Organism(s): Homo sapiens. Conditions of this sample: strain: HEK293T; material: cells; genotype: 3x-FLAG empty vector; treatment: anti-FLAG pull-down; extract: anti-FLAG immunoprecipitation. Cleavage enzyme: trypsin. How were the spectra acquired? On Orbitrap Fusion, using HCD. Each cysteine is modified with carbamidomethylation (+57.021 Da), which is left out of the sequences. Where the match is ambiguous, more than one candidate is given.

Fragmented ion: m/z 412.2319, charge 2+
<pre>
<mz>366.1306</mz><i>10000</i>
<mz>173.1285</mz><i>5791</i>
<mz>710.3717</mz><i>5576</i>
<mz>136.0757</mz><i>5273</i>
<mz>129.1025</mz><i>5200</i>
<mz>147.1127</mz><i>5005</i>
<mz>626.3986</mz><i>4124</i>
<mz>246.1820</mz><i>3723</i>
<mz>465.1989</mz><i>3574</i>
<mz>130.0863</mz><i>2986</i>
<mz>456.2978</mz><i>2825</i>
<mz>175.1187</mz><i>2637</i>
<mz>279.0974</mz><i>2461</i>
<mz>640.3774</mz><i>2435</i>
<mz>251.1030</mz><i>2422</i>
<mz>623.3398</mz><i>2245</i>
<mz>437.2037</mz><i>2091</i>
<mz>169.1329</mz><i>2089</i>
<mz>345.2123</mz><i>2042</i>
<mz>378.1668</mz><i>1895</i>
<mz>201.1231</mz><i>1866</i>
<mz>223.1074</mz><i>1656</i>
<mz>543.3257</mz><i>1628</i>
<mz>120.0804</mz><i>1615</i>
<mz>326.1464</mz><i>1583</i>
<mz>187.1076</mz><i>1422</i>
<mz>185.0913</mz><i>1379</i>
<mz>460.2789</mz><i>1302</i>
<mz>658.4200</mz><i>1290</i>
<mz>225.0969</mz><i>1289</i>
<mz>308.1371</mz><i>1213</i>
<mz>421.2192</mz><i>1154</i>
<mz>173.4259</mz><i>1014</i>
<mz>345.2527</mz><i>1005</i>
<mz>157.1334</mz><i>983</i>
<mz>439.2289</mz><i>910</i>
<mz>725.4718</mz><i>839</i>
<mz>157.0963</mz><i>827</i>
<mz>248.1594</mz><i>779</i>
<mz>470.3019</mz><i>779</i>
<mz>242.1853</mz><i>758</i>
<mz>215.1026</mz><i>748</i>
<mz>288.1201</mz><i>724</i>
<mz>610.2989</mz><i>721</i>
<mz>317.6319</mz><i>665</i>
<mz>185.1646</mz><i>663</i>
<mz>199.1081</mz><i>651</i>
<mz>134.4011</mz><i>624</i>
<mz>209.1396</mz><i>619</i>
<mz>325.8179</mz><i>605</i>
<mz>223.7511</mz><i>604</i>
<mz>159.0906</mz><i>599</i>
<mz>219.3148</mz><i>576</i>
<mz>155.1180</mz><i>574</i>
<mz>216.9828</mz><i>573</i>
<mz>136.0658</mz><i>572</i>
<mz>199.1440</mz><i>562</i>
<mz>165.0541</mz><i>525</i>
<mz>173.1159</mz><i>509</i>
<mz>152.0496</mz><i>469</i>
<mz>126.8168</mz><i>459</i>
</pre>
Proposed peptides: {"ISYDVVK": 0.99}
PTMs: none
Molecular formula: C38H62N8O12
Precursor error: +0.6 ppm
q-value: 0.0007
From protein: Coatomer subunit gamma-2 (COPG2, Q9UBF2)
Residues: 169-175
Taxon: Homo sapiens
Identified fragments: y1-18 129.1025 | y1-17 130.0863 | immonium Y 136.0757 | y1 147.1127 | a2 173.1285 | b2 201.1231 | y2 246.1820 | y3 345.2527 | int SYD 366.1306 | int YDV 378.1668 | y4 460.2789 | int SYDV 465.1989 | y5 623.3398 | y6 710.3717